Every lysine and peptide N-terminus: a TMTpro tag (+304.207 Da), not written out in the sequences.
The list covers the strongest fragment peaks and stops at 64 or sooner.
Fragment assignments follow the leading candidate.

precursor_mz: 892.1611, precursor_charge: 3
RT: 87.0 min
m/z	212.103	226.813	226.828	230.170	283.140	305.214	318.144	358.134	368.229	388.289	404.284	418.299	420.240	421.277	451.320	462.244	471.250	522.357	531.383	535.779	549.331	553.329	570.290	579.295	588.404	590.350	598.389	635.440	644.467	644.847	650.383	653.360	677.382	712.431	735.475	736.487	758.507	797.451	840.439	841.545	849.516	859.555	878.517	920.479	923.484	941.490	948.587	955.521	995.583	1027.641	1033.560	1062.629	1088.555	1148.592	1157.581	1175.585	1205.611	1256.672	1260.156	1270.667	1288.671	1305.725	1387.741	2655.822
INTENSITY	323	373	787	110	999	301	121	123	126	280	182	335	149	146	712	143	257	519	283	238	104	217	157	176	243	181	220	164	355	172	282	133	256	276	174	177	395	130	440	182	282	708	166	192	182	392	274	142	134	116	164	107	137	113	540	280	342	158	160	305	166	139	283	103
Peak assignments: y1 at 451.320; y2 at 522.357; y3 at 635.440; y4 at 736.487; y6 at 995.583; y9 at 1256.672; b1 at 404.284; b3 at 588.404; b4 at 735.475; b5 at 849.516; b6 at 948.587; b7 at 1062.629; b9 at 1305.725; b9-NH3 at 1288.671; int. NQD at 358.134; whole tag at 305.214
Proposed peptides:
1. VIAFNVNQDISSSMQTLAK, 0.99
Chemical formula: C105[13C]14H198N26[15N]4O36S
Monoisotopic mass: 2673.4657 Da
Precursor error: -1.6 ppm
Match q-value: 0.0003
Order not fixed by the main ion series: I2-A3, Q8-D9, M14-Q15

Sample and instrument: Protease: trypsin. Instrument for these spectra: Orbitrap Fusion Lumos.